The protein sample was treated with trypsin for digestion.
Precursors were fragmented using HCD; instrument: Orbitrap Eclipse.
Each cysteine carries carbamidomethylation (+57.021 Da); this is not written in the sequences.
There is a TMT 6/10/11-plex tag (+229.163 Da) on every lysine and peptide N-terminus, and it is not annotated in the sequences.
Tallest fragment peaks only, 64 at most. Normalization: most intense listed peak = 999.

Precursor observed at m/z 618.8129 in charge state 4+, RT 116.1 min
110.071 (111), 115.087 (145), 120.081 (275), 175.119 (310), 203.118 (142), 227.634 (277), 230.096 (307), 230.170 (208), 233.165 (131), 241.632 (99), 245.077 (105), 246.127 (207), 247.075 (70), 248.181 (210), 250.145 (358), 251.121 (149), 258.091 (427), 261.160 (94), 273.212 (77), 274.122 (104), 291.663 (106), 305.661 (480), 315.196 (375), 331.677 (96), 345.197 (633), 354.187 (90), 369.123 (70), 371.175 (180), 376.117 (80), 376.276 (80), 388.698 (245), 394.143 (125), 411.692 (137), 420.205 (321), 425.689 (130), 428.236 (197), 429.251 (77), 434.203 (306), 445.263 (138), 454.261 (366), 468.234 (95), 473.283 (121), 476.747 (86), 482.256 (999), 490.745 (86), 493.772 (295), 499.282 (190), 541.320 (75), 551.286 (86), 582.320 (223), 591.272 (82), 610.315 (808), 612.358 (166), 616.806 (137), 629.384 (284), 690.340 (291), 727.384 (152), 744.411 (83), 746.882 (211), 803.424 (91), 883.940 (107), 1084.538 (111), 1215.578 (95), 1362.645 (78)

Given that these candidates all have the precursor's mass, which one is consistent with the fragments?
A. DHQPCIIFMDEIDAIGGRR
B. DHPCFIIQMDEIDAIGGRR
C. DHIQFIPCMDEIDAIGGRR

The answer is A. Per candidate, the matched b and y ions number 20 for A, 12 for B and 12 for C.

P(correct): 99%
Marked peaks: 175.119: y1, 445.263: y4, 629.384: y6, 315.196: y6^2, 744.411: y7, 429.251: y8^2, 493.772: y9^2, 551.286: y10^2, 616.806: y11^2, 690.340: y12^2, 746.882: y13^2, 803.424: y14^2, 345.197: b1, 482.256: b2, 241.632: b2^2, 610.315: b3, 305.661: b3^2, 354.187: b4^2, 434.203: b5^2, 490.745: b6^2, 428.236: y4-NH3, 541.320: y5-NH3, 612.358: y6-NH3, 727.384: y7-NH3, 1084.538: y10-NH3, 1215.578: y11-NH3, 1362.645: y12-NH3, 425.689: b5-NH3^2, 454.261: a2, 582.320: a3, 230.096: int PC-CO, 233.165: int IF-CO, 245.077: int DE, 246.127: int CI-CO, 247.075: int MD, 258.091: int PC, 261.160: int IF, 274.122: int CI, 371.175: int PCI, 376.117: int MDE, 394.143: int FMD, 110.071: H immonium, 120.081: F immonium, 230.170: whole tag